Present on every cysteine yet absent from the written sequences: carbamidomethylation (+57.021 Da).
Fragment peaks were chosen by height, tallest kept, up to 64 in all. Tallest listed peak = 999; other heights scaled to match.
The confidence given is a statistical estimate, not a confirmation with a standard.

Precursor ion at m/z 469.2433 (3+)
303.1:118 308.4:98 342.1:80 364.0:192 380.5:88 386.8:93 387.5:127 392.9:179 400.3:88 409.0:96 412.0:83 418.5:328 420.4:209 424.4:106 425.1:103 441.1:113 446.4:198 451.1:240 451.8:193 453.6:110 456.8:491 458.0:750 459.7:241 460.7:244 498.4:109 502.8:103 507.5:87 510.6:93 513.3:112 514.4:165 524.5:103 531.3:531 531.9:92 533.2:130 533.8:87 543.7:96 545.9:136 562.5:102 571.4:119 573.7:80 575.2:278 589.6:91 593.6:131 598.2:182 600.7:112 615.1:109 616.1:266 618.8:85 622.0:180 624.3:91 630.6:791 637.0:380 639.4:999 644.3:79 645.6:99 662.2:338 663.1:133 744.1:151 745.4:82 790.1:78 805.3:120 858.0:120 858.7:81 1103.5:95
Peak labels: y2 +RK = 303.1, y4 +LD = 531.3, y5 +M = 662.2, y6 +Q = 790.1, y7^2 +T = 446.4, y8^2 +E = 510.6, y9^2 +E = 575.2, y10^2 +Q = 639.4, b5 = 616.1, b5^2 = 308.4, b6 +Q = 744.1, b9 +MLD = 1103.5, b10^2 +R = 630.6, y5-H2O = 644.3, y5 iso1 = 663.1
Best match: KQEETQMLDRK
P(correct): 99%
Other contenders: none close
PTMs: none
Formula: C57H100N18O21S
Theoretical neutral mass: 1404.7031 Da
Residues whose order the peaks leave open: L8-D9

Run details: The sample was prepared from Trichococcus patagoniensis. Conditions of this sample: strain: DSM 18806T; material: cells; treatment: growth at 30 °C; extract: French press lysate, in-gel tryptic digest; fraction: gel slice c. Digestion enzyme: trypsin. Fragmentation by CID; spectra measured on LTQ Orbitrap. The fragment scans are low resolution (about ±0.5 m/z).